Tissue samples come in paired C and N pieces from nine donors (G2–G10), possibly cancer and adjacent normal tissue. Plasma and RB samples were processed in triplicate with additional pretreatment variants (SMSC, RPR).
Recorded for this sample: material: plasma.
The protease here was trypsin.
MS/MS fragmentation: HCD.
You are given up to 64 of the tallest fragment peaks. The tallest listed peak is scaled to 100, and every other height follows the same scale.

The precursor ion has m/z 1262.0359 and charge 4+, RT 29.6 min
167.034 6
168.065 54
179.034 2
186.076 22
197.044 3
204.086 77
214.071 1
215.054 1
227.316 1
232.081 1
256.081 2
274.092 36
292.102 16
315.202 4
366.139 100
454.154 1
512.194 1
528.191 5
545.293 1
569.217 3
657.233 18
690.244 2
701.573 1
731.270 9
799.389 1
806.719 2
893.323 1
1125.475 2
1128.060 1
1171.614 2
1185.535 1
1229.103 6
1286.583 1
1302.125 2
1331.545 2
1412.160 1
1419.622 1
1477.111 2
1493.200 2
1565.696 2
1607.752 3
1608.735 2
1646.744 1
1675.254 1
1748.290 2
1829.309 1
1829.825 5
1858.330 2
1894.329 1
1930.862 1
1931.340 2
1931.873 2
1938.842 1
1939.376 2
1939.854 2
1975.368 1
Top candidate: ADGTVNQIEGEATPVN(HexNAc6Hex7Fuc1NeuAc1)LTEPAK as its M+1 isotope (good)
Matched intensity: 81%
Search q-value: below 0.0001
Residues the ladder does not order: A1-I8, E9-A12, P14-L17, T18-E19, P20-K22
Peak identities:
ion	m/z
y3 +PAK	315.20
y5 +TE	545.29
b8	799.39
b12	1185.54
b13 +T	1286.58
HexNAc-2H2O oxonium	168.07
HexNAc-H2O oxonium	186.08
HexNAc oxonium	204.09
NeuAc-H2O oxonium	274.09
NeuAc oxonium	292.10
HexHexNAc oxonium	366.14
HexHexNAcFuc oxonium	512.19
Hex2HexNAc oxonium	528.19
HexHexNAcNeuAc oxonium	657.23
Y1 2+	1229.10
Y1+Fuc 2+	1302.13